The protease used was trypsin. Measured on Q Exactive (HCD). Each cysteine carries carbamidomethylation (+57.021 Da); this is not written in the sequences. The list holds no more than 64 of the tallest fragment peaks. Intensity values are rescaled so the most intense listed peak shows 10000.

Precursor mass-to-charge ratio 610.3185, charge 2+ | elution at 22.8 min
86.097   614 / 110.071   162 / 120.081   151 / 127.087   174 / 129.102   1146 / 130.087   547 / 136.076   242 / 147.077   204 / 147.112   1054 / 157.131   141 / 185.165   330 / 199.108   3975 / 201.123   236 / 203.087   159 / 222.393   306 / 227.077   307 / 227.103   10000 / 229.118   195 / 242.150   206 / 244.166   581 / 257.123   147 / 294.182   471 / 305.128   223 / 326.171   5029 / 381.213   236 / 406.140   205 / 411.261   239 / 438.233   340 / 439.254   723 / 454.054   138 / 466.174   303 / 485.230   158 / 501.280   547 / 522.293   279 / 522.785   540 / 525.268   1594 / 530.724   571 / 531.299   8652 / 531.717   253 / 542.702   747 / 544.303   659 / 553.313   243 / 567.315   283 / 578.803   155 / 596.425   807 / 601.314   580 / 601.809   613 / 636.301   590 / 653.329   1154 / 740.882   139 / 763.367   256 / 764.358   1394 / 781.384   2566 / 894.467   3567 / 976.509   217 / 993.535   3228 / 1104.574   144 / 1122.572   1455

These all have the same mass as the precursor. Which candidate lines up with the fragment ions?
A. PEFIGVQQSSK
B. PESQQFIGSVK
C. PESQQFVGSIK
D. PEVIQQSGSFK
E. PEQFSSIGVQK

Answer: D (PEVIQQSGSFK).

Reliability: 99%
Assigned peaks:
y(1) +K	147.112
y(2) +F	294.182
y(3) +S	381.213
y(4) +G	438.233
y(5) +S	525.268
y(6) +Q	653.329
y(7) +Q	781.384
y(8) +I	894.467
y(9) +V	993.535
y(10) +E	1122.572
b(2) +PE	227.103
b(3) +V	326.171
b(4) +I	439.254
b(5) +Q	567.315
y(1)-H2O	129.102
y(1)-NH3	130.087
y(6)-NH3	636.301
y(7)-H2O	763.367
y(7)-NH3	764.358
y(9)-NH3	976.509
y(10)-H2O	1104.574
a(2)	199.108
a(4)	411.261
p-H2O++	601.314
p-NH3++	601.809
int. EV-CO	201.123
int. EV	229.118
int. IQ	242.150
int. QQ	257.123
immonium L/I	86.097
immonium F	120.081